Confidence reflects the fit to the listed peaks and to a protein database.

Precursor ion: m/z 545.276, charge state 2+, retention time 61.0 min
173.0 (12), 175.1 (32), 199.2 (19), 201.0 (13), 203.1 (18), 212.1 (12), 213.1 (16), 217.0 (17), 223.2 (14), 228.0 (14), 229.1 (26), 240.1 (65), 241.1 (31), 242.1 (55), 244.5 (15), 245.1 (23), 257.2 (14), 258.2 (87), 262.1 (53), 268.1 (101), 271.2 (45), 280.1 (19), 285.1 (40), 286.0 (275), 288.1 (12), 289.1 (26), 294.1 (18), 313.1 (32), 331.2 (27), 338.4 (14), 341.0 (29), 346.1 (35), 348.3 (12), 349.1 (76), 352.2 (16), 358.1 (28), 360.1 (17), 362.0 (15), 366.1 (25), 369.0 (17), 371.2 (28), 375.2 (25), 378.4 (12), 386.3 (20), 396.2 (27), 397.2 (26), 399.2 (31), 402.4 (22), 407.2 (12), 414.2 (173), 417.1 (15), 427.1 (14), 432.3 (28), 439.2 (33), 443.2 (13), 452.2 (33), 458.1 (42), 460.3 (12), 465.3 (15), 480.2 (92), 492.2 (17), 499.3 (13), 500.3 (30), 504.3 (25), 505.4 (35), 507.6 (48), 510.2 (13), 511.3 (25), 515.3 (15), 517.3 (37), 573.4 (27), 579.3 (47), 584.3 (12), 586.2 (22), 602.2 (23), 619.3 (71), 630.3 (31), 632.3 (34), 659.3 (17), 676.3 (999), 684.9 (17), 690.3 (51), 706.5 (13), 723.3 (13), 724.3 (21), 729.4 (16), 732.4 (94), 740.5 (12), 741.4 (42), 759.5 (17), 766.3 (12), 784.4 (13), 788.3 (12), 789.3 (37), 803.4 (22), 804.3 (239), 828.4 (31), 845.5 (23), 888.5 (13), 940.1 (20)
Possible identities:
- DGIQPVMSSR (99%)
Modified residues: none
Intensity explained: 55%
Bonds covered: 7 of 9
Source protein: Superoxide dismutase (FeSODA, Q71S86)
Order taken from the database: D1-I3
Fragment annotation: 175.1 is y1, 245.1 is y2-17, 258.2 is a3, 262.1 is y2, 268.1 is b3-18, 286.0 is b3, 331.2 is y3-18, 349.1 is y3, 396.2 is b4-18, 414.2 is b4, 480.2 is y4, 511.3 is b5, 579.3 is y5, 676.3 is y6, 724.3 is b7-17, 741.4 is b7, 804.3 is y7, 828.4 is b8

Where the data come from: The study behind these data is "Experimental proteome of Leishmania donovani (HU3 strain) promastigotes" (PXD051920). The analysed material came from Leishmania donovani. The sample: strain: HU3; material: promastigote cells; time: mid-logarithmic growth phase; medium: RPMI with 10% fetal bovine serum and hemin. Digestion enzyme: trypsin. Acquired on LTQ Orbitrap Velos. The fragment scans are low resolution (about ±0.5 m/z).